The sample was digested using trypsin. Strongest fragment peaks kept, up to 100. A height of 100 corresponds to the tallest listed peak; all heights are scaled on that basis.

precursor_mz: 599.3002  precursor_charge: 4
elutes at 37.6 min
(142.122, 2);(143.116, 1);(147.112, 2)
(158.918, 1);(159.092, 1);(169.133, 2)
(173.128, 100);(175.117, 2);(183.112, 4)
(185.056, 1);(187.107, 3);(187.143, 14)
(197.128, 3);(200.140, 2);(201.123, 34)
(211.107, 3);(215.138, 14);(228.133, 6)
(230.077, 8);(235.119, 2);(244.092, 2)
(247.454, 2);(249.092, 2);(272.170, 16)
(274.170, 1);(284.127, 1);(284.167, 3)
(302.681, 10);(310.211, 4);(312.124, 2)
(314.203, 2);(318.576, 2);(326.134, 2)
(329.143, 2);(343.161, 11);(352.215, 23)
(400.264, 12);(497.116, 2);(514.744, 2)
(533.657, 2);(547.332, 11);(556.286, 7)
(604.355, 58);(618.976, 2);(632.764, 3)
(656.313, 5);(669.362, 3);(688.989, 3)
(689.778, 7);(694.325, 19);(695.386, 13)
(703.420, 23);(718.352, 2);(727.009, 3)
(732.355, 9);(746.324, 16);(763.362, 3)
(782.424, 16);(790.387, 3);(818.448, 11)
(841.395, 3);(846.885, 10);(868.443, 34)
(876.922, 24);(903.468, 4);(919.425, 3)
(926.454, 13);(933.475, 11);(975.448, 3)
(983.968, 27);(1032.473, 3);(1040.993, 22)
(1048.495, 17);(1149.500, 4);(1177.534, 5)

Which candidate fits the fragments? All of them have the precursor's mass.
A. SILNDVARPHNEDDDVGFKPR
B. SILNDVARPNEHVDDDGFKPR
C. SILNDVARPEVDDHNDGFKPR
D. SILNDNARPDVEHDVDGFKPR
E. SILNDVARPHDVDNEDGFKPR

Result: A, SILNDVARPHNEDDDVGFKPR. b and y ions matched to peaks: 23 for A, 18 for B, 17 for C, 17 for D and 17 for E.

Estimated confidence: high, 99%
Explained peaks: {"a2": 173.128, "y1": 175.117, "b2-H2O": 183.112, "LN-CO internal": 200.140, "b2": 201.123, "LN internal": 228.133, "ND internal": 230.077, "PH internal": 235.119, "NE internal": 244.092, "y2": 272.170, "y4 2+": 274.170, "y5 2+": 302.681, "b3": 314.203, "NDV internal": 329.143, "LND internal": 343.161, "y6 2+": 352.215, "y3": 400.264, "y4": 547.332, "y5": 604.355, "y17 3+": 656.313, "y18 3+": 694.325, "y6": 703.420, "y13 2+": 763.362, "y7": 818.448, "y14 2+": 841.395, "y15 2+": 876.922, "y16 2+": 926.454, "y8": 933.475, "y17-NH3 2+": 975.448, "y17 2+": 983.968, "y18-NH3 2+": 1032.473, "y18 2+": 1040.993, "y9": 1048.495, "y10": 1177.534}